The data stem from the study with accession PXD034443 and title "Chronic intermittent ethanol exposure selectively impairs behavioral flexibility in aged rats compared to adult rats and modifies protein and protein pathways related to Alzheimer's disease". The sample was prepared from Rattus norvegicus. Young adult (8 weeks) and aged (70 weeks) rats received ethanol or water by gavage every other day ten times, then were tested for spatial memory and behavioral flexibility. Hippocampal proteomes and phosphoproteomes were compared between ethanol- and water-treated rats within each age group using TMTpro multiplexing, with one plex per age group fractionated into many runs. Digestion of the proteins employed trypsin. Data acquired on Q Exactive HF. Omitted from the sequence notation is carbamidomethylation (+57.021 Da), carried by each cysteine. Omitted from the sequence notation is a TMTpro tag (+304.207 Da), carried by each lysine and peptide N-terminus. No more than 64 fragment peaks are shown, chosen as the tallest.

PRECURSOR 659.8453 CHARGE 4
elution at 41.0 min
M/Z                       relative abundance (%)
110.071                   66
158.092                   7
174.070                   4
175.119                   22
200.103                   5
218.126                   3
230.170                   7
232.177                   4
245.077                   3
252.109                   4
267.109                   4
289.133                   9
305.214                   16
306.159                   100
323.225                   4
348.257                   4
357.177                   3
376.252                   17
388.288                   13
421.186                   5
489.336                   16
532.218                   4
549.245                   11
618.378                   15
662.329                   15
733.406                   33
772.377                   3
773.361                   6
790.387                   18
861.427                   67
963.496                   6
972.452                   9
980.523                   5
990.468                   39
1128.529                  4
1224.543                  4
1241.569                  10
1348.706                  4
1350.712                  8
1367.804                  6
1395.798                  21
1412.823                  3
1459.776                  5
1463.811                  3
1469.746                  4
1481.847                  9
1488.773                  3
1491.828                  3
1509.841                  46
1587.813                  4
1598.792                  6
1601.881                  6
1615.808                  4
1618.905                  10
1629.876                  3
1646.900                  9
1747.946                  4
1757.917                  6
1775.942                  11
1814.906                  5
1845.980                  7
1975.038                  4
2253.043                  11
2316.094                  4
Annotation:
| m/z | ion |
|---|---|
| 306.16 | y2 |
| 861.43 | y7 |
| 110.07 | imm H |
| 1509.84 | b8 |
| 990.47 | y8 |
| 733.41 | b4 |
| 175.12 | y1 |
| 1395.80 | b7 |
| 790.39 | y6 |
| 376.25 | b1 |
| 305.21 | tag ion |
| 489.34 | b2 |
| 618.38 | b3 |
| 662.33 | y5 |
| 549.25 | y4 |
| 1775.94 | b10 |
| 1241.57 | y10 |
| 1618.91 | a9 |
| 1481.85 | a8 |
| 1646.90 | b9 |
| 289.13 | y2-NH3 |
| 972.45 | y8-H2O |
| 158.09 | y1-NH3 |
| 773.36 | y6-NH3 |
| 1367.80 | a7 |
| 1757.92 | b10-H2O |
| 963.50 | b6 |
| 200.10 | internal-AQ |
| 421.19 | y3 |
| 1224.54 | y10-NH3 |
| 1975.04 | b12 |
| 348.26 | a1 |
| 252.11 | internal-NH |
| 267.11 | internal-HE |
| 1747.95 | a10 |
| 532.22 | y4-NH3 |
| 245.08 | internal-ED |
| 357.18 | internal-IQD |
| 1491.83 | b8-H2O |
| 1629.88 | b9-NH3 |
| 772.38 | y6-H2O |
ID: ALEDETKNHEAQIQDMR, firm
Mods: only the fixed ones
Theoretical neutral mass: 2635.3521 Da
Explained intensity: 84%
Cleavages seen: 15 of 16
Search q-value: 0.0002
Source protein: Myosin-10 (Myh10, Q9JLT0)
Residues: 1182-1198
Species: Rattus norvegicus
Precursor neutral mass: 2635.352 Da
Order not shown by the fragments: E5-T6